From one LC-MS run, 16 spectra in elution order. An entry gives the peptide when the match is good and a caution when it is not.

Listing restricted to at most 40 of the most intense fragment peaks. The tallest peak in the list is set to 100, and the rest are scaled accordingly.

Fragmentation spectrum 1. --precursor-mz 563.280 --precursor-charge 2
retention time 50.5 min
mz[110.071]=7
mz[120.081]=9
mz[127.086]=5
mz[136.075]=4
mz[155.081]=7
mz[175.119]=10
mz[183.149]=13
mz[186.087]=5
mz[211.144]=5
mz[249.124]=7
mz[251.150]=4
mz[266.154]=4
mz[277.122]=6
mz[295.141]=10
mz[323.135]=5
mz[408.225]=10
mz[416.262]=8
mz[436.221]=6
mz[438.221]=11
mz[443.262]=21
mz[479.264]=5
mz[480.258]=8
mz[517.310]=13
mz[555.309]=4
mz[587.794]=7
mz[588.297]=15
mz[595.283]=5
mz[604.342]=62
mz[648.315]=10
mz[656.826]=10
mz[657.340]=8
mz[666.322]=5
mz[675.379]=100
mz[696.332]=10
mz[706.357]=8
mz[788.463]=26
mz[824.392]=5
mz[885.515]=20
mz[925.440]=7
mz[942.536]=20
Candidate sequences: {"TVTQTDASFR": 0.90}
Explained intensity: 11%
Residues the ladder does not order: T1-V2, A7-F9
Ions assigned:
- F immonium, 120.08
- y1, 175.12
- y4, 480.26
- y5, 595.28
- y6, 696.33
- y7, 824.39
- y8, 925.44

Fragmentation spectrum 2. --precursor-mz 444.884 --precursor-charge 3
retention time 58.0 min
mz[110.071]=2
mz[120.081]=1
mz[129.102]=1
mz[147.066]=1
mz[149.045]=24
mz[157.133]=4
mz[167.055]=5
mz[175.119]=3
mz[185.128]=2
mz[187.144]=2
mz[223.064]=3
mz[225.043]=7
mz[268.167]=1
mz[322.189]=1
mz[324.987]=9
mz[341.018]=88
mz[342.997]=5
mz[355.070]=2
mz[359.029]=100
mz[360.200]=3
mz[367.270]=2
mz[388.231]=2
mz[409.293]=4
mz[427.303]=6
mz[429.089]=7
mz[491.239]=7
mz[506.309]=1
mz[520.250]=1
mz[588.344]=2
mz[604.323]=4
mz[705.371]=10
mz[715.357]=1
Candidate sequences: {"STQHDAADALFR isolated at M+1": 0.60}
Ions assigned:
- H immonium, 110.07
- F immonium, 120.08
- y1, 175.12
- y2, 322.19
- y4, 506.31

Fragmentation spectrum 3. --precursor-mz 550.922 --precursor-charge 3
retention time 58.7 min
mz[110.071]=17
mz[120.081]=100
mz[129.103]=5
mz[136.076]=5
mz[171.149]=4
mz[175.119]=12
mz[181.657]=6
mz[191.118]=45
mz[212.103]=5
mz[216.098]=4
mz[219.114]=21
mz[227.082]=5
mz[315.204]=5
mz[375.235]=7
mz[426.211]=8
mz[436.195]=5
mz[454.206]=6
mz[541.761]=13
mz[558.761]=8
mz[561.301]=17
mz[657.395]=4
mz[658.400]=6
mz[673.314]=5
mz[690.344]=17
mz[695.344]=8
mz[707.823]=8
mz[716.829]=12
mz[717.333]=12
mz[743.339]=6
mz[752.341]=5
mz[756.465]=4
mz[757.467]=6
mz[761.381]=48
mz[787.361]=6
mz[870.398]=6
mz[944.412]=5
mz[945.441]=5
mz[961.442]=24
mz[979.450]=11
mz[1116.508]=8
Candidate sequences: {"FASGATHW[Dioxidation]AEGETVR": 0.90}
Explained intensity: 77%
Protein: Pyruvate kinase (pyk, P9WKE5)
Position in protein: 78-92
Residues the ladder does not order: G4-T6, G11-E12, T13-V14
Ions assigned:
- H immonium, 110.07
- F immonium, 120.08
- y1, 175.12
- a2, 191.12
- internal ASG, 216.10
- b2, 219.11
- y3, 375.24
- y9^2+, 558.76
- y5, 561.30
- y12^2+, 673.31
- y6, 690.34
- y13-H2O^2+, 707.82
- y13^2+, 716.83
- y13^2+ M+1, 717.33
- y14-H2O^2+, 743.34
- y14^2+, 752.34
- y7, 761.38
- y8-H2O, 961.44
- y8, 979.45
- y9, 1116.51

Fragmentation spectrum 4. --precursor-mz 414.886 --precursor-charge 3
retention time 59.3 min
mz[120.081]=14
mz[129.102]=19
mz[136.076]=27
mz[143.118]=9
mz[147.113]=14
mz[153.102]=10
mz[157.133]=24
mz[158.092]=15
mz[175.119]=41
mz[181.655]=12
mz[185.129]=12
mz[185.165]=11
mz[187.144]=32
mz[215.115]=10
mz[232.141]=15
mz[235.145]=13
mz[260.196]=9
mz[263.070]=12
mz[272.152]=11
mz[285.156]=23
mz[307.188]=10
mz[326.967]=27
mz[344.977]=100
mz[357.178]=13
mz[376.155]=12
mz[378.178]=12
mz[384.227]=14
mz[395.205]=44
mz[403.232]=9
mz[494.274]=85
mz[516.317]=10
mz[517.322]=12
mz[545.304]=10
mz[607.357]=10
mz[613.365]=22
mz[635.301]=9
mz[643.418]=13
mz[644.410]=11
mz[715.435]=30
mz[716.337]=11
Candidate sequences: {"MKDM[Oxidation]LIVYGR isolated at M+1": 0.65, "M[Oxidation]KDMLIVYGR isolated at M+1": 0.30}
Protein: Putative fatty-acid--CoA ligase FadD21 (fadD21, P9WQ49)
Position in protein: 460-469
Ions assigned (top candidate):
- Y immonium, 136.08
- y1-NH3, 158.09
- y1, 175.12
- y2-NH3, 215.12
- y2, 232.14
- internal DM[Oxidation]L, 376.16
- y3-NH3, 378.18
- y3, 395.21
- y4, 494.27
- y5, 607.36

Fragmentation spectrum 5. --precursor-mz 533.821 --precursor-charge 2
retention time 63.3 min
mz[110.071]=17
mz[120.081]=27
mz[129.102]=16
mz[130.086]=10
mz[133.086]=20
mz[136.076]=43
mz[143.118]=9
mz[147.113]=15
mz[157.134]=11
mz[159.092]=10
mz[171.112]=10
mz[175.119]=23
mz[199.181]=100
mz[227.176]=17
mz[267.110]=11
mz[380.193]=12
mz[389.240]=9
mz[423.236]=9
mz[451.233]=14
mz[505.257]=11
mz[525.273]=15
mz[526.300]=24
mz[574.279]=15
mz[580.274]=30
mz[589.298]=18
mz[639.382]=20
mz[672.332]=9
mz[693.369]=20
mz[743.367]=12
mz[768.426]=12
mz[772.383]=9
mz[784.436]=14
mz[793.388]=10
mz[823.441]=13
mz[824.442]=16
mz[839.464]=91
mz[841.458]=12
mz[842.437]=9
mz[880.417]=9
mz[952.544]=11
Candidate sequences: {"LIAELHELK isolated at M+1": 0.99}
Explained intensity: 49%
Protein: Uncharacterized protein Rv2568c (Rv2568c, P9WL95)
Position in protein: 100-108
Residues the ladder does not order: E7-L8
Ions assigned:
- H immonium, 110.07
- y1-H2O, 129.10
- y1-NH3, 130.09
- y1, 147.11
- a2, 199.18
- b2, 227.18
- internal HE, 267.11
- internal ELH, 380.19
- y3, 389.24
- internal AELH, 451.23
- y4, 526.30
- y5, 639.38
- y6, 768.43
- y7, 839.46
- y8, 952.54

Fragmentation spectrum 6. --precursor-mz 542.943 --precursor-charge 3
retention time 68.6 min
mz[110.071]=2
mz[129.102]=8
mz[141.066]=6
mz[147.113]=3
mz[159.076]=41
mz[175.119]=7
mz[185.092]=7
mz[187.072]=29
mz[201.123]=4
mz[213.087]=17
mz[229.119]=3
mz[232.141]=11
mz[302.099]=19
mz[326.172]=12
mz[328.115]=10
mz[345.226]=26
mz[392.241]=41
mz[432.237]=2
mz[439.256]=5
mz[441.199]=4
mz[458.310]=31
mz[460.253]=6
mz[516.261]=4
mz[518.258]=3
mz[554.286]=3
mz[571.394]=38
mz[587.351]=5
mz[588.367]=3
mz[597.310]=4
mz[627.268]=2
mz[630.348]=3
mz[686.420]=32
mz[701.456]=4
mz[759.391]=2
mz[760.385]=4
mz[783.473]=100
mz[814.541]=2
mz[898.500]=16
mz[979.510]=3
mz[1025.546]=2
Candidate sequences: {"ADDLSVELSVHPTSR isolated at M+1": 0.75}
Ions assigned:
- H immonium, 110.07
- a2, 159.08
- y1, 175.12
- b2, 187.07
- b3, 302.10
- y4, 460.25
- y5, 597.31
- y9, 1025.55

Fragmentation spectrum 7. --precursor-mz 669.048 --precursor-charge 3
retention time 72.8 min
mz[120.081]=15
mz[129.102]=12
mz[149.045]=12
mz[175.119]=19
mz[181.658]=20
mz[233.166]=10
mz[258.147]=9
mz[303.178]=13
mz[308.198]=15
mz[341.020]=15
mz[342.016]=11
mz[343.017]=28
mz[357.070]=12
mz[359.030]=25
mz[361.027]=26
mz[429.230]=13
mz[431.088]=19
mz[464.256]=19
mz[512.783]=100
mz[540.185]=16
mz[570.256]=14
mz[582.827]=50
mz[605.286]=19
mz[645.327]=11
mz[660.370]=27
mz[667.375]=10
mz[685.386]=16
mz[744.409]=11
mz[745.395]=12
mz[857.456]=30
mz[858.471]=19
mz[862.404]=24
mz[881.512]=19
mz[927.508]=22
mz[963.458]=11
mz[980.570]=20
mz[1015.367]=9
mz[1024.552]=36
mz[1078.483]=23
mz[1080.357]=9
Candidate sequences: {"KSTALPSPVVPPQANASALR isolated at M+1": 0.90}
Explained intensity: 37%
Protein: FO synthase (fbiC, P9WP77)
Position in protein: 8-27
Residues the ladder does not order: K1-S7, P8-V9, P12-N15, A16-L19
Ions assigned:
- y1, 175.12
- y9^2+, 464.26
- y10^2+, 512.78
- y13^2+, 660.37
- b7-H2O, 667.38
- b7, 685.39
- b15^2+, 744.41
- b9, 881.51
- y9, 927.51
- b10, 980.57
- y10, 1024.55

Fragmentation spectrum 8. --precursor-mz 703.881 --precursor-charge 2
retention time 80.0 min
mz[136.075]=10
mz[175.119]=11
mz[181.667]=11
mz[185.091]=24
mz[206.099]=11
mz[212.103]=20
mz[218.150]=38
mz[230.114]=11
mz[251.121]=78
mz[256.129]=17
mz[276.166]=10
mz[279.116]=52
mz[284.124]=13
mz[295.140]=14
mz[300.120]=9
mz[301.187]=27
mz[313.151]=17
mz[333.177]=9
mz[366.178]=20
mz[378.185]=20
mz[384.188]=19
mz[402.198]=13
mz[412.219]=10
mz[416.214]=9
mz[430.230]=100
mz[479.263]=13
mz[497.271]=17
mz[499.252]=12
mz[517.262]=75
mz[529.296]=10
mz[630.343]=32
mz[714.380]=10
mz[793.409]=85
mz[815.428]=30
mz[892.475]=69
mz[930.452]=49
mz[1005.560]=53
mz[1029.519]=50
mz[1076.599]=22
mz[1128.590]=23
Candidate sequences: {"GATTALVYLSPDAK": 0.99}
Explained intensity: 59%
Protein: 3-oxoacyl-[acyl-carrier-protein] reductase [NADH] (fabG4, I6Y778)
Position in protein: 155-168
Residues the ladder does not order: G1-T3, A13-K14
Ions assigned:
- Y immonium, 136.08
- internal SP, 185.09
- b3-H2O, 212.10
- y2, 218.15
- b3, 230.11
- internal PDA, 284.12
- internal SPD, 300.12
- b4-H2O, 313.15
- y3, 333.18
- b5-H2O, 384.19
- b5, 402.20
- y4-H2O, 412.22
- y4, 430.23
- b6-H2O, 497.27
- y5-H2O, 499.25
- y5, 517.26
- y6, 630.34
- y7, 793.41
- y8, 892.48
- y9, 1005.56
- y10, 1076.60

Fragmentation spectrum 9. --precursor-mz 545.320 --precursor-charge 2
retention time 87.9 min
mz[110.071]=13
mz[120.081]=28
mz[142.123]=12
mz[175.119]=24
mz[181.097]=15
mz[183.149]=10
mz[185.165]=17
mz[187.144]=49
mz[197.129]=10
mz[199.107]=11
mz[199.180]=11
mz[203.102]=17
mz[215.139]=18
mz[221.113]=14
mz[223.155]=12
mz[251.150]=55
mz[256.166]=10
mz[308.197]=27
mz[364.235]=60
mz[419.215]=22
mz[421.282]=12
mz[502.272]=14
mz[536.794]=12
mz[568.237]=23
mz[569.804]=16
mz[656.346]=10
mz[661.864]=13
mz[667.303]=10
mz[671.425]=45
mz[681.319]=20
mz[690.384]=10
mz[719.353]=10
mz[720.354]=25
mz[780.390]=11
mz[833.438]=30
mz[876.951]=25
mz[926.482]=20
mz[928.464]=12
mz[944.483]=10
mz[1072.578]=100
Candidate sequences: {"LHLPPLPTTT": 0.70}
Ions assigned:
- H immonium, 110.07
- y2-H2O, 203.10
- y2, 221.11
- a2, 223.16
- b2, 251.15
- internal LPP, 308.20
- b3, 364.24
- y4, 419.22
- internal LPPL, 421.28
- b6, 671.43

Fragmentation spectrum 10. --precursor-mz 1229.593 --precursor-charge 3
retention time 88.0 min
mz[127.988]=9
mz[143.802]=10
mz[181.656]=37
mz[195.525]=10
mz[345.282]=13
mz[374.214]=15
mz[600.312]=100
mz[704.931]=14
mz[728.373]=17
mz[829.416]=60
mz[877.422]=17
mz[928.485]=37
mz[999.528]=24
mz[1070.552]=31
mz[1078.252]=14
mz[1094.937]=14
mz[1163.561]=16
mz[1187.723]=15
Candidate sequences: {"TESYPLVPHDAETETVVITTSDNDAAVTQPEAQR isolated at M+2": 0.60}
Ions assigned:
- y3, 374.21
- y5, 600.31
- y6, 728.37
- y7, 829.42
- y8, 928.49
- y9, 999.53
- y10, 1070.55

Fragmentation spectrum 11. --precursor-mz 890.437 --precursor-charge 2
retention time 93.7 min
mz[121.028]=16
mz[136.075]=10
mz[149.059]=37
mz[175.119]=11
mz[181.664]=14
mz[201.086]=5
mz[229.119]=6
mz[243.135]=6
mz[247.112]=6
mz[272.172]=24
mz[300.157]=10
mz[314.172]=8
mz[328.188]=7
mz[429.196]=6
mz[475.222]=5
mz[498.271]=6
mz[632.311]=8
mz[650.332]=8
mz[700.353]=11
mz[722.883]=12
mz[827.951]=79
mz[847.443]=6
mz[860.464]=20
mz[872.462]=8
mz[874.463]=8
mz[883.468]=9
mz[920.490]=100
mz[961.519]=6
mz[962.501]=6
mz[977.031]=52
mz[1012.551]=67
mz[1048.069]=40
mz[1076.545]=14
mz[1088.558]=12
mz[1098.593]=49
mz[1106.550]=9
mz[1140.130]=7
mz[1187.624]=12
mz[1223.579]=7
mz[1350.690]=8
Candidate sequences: {"EIAEIM[Oxidation]DTPIGTVMSR isolated at M+1": 0.90}
Explained intensity: 11%
Protein: ECF RNA polymerase sigma factor SigH (sigH, P9WGH9)
Position in protein: 168-183
Residues the ladder does not order: E1-I2, E4-I5, P9-I10, G11-S15
Ions assigned:
- y1, 175.12
- b2, 243.14
- b3, 314.17
- y6, 650.33
- y8, 860.46
- y9, 961.52
- y10, 1076.55
- y11, 1223.58

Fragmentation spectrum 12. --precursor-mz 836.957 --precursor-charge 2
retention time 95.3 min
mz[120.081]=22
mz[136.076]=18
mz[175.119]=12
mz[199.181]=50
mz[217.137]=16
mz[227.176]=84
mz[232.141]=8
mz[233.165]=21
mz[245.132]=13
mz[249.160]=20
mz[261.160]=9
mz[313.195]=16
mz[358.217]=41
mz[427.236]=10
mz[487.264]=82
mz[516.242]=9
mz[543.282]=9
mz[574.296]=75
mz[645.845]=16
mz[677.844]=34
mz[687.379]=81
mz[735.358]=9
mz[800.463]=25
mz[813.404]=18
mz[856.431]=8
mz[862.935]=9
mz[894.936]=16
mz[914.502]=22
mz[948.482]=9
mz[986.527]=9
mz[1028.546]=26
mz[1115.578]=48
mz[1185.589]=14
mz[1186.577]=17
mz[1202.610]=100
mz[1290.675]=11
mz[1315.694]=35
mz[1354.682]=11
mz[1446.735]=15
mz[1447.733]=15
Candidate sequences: {"ILMLSSNNILSPASGR": 0.99}
Explained intensity: 73%
Protein: DNA-directed RNA polymerase subunit beta' (rpoC, P9WGY7)
Position in protein: 557-572
Residues the ladder does not order: P12-S14
Ions assigned:
- y1, 175.12
- a2, 199.18
- internal LM-CO, 217.14
- b2, 227.18
- y2, 232.14
- internal LM, 245.13
- b3, 358.22
- y5, 487.26
- y6, 574.30
- y7, 687.38
- y8, 800.46
- b8-NH3, 856.43
- y9, 914.50
- b9, 986.53
- y10, 1028.55
- y11, 1115.58
- y12-NH3, 1185.59
- y12, 1202.61
- y13, 1315.69
- y14, 1446.74
- y14 M+1, 1447.73

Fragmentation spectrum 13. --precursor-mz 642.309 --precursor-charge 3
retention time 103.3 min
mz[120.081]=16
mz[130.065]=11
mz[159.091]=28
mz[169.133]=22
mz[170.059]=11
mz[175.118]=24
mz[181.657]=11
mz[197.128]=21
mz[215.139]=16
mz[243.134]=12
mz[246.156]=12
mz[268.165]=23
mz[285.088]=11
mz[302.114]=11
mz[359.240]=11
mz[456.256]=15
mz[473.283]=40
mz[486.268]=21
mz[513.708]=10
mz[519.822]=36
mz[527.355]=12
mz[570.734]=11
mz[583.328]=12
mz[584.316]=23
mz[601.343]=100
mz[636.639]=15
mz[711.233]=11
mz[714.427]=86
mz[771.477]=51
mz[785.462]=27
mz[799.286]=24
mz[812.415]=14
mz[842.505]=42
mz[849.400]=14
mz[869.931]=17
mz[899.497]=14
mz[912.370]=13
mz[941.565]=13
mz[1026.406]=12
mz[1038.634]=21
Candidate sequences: {"WDATATELNNALQNLAR and an aluminium ion in place of three protons (+23.958 Da), position not fixed by the fragments": 0.90}
Protein: 6 kDa early secretory antigenic target (esxA, P9WNK7)
Position in protein: 58-74
Ions assigned:
- W immonium, 159.09
- y1, 175.12
- y2, 246.16
- b2, 302.11
- y3, 359.24
- y4-NH3, 456.26
- y4, 473.28
- y5-NH3, 584.32
- y5, 601.34
- p-NH3^3+, 636.64
- y6, 714.43
- y7, 785.46
- b7, 799.29
- y15^2+, 812.42
- y8, 899.50
- b8, 912.37
- b9, 1026.41

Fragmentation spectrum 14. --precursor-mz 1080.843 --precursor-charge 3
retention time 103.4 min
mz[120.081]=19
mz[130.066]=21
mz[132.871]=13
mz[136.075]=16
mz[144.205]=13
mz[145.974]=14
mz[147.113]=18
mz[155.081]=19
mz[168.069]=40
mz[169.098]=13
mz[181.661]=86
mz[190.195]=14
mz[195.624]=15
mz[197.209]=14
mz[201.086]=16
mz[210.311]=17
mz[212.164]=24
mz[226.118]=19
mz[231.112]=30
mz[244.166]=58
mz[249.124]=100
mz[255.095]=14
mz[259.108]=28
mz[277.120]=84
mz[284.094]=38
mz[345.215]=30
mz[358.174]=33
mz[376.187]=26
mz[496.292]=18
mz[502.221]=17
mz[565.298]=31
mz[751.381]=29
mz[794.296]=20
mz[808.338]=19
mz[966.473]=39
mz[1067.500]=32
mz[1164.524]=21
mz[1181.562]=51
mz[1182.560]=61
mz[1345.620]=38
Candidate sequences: {"EFVAESVDWAHIDVAGPAYNTGSAWGYTPK isolated at M+2": 0.80, "EFVAESVDWAHIDVAGPAYN[Deamidated]TGSAWGYTPK isolated at M+1": 0.10}
Protein: Probable cytosol aminopeptidase (pepA, P9WHT3)
Position in protein: 465-494
Ions assigned (top candidate):
- F immonium, 120.08
- Y immonium, 136.08
- y1, 147.11
- internal GP, 155.08
- internal PA, 169.10
- internal AE, 201.09
- internal AGP, 226.12
- y2, 244.17
- a2, 249.12
- b2-H2O, 259.11
- b2, 277.12
- y3, 345.22
- b3-H2O, 358.17
- b3, 376.19
- y5, 565.30
- y6, 751.38
- y9, 966.47
- y11-NH3, 1164.52
- y11, 1181.56
- y11 M+1, 1182.56

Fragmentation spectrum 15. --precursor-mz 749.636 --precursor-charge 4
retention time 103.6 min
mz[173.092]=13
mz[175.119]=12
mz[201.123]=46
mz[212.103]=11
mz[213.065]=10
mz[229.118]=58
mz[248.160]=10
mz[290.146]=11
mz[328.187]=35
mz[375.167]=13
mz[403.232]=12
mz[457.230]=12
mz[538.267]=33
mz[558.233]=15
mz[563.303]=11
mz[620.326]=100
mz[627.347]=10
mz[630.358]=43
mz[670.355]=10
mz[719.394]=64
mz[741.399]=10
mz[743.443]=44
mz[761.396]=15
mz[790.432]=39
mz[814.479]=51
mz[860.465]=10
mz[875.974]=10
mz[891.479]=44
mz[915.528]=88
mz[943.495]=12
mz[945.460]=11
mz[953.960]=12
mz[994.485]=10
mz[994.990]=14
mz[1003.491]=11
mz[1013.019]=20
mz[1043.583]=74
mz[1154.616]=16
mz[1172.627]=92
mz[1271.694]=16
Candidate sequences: {"AEW[Trp->Kynurenin]GQPNYPVVPGHEIAGVVTAVGSEVTK": 0.35}
Ions assigned:
- a2, 173.09
- y2, 248.16
- internal PNY, 375.17
- b5-H2O, 558.23
- y5, 563.30
- y6, 620.33
- internal PNYPVV, 670.36
- y7, 719.39
- y8, 790.43
- y18^2+, 875.97
- y9, 891.48
- b18^2+, 953.96
- b19-H2O^2+, 994.49
- b19-H2O^2+ M+1, 994.99
- b19^2+, 1003.49

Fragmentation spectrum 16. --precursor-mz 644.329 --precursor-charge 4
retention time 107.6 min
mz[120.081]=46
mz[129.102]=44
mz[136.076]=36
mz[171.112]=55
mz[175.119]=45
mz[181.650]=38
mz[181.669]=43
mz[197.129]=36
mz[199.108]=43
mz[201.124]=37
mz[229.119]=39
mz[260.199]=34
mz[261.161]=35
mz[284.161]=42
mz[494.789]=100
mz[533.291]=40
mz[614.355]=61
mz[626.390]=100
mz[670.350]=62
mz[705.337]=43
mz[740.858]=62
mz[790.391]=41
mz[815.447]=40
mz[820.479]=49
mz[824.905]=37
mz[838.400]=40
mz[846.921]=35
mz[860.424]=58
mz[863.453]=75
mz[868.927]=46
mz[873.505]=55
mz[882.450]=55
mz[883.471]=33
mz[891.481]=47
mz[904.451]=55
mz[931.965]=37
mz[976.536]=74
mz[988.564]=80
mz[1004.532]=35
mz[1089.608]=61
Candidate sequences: {"TPVEAIGVDLVAGADTSVAGVPELAGK with a calcium ion in place of two protons (+37.947 Da) (unlocalised)": 0.40}
Ions assigned:
- y1-H2O, 129.10
- a2, 171.11
- b2, 199.11
- y6, 614.36
- y15^2+, 705.34
- y16^2+, 740.86
- y17^2+, 790.39
- y18-NH3^2+, 838.40
- y18^2+, 846.92
- b9, 882.45
- y19^2+, 904.45

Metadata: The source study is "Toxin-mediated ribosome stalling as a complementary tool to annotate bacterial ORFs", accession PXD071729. Organism: Mycobacterium tuberculosis H37Rv. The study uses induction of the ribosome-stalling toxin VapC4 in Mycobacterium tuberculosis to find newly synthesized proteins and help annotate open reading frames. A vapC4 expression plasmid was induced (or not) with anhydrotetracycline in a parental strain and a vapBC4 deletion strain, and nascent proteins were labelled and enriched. The protease here was trypsin. Instrument = Orbitrap Eclipse.